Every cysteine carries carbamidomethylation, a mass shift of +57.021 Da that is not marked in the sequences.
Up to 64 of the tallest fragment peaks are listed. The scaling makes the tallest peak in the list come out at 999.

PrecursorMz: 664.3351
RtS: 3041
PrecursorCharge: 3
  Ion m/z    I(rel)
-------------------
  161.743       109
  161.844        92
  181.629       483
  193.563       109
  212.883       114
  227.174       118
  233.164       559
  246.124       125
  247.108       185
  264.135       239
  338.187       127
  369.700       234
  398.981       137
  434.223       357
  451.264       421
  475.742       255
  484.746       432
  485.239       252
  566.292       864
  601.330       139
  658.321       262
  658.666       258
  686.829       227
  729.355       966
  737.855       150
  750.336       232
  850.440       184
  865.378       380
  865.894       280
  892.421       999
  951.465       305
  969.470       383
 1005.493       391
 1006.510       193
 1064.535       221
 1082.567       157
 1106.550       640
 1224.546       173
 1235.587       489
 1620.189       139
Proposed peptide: QYLLTHETLYYDLYR (confident, 99%)
Formula: C94H135N21O27 | Calculated monoisotopic mass: 1989.9836 Da | Precursor error: -0.1 ppm | Matched intensity: 66% | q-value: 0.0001 | Protein's organism: Saccharomyces cerevisiae | Order taken from the database: Q1-Y2, L3-T5, Y14-R15
Assignments:
ion	m/z
y2	338.187
y3	451.264
y4	566.292
y5	729.355
y6	892.421
y7	1005.493
y8	1106.550
y9	1235.587
y10 2+	686.829
y13 2+	850.440
b5-H2O	601.330
b6-H2O 2+	369.700
b7-H2O 2+	434.223
b8-NH3	969.470
b8-H2O 2+	484.746
b8-NH3 2+	485.239
b9-NH3	1082.567
a2	264.135
p-H2O 3+	658.321
p-NH3 3+	658.666
internal LL	227.174

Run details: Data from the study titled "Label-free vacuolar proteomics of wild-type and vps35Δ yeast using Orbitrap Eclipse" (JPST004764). Derived from Saccharomyces cerevisiae. Experimental condition: strain: BY4741; material: isolated vacuoles; genotype: vps35 deletion; time: stationary phase. The digesting enzyme was trypsin. Precursors were fragmented using HCD; instrument: Orbitrap Eclipse.